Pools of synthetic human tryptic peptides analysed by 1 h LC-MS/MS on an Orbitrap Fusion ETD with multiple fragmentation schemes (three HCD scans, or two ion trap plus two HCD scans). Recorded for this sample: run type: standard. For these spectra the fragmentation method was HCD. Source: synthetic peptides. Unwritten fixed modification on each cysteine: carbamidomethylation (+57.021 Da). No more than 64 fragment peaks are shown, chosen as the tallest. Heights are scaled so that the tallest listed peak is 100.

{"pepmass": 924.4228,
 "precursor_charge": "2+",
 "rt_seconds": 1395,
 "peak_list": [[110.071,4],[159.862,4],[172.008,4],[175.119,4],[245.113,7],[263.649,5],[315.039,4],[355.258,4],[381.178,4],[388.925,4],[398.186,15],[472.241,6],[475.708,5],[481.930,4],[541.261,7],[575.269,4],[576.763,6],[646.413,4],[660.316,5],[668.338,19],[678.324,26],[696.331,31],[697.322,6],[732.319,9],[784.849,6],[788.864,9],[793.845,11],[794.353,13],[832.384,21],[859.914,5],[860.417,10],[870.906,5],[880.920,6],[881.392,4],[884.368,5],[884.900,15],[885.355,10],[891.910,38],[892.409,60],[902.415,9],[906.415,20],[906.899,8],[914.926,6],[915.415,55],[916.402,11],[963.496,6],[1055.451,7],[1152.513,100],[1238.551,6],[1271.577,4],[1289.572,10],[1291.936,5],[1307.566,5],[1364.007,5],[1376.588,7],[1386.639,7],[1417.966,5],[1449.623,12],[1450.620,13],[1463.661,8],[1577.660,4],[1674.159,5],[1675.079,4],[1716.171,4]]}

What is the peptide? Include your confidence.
{"SPSLSSHPGLTTTCCSR": "very strong"}

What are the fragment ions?
175.119 -> y1, 885.355 -> y7, 1055.451 -> y9, 1152.513 -> y10, 576.763 -> y10^2, 1289.572 -> y11, 1376.588 -> y12, 1463.661 -> y13, 732.319 -> y13^2, 788.864 -> y14^2, 832.384 -> y15^2, 880.920 -> y16^2, 472.241 -> b5, 696.331 -> b7, 963.496 -> b10, 793.845 -> b15^2, 1271.577 -> y11-H2O, 541.261 -> b6-H2O, 678.324 -> b7-H2O, 784.849 -> b15-H2O^2, 668.338 -> a7, 915.415 -> precursor-H2O^2, 110.071 -> imm H, 794.353 -> b15^2 isotope

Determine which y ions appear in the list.
y1, y7, y9, y10, y11, y12, y13, y14, y15 and y16.

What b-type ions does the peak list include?
b5, b7, b10 and b15.

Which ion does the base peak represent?
You are looking at y10 at m/z 1152.513, which corresponds to the last 10 residues (PGLTTTCCSR), charge 1+.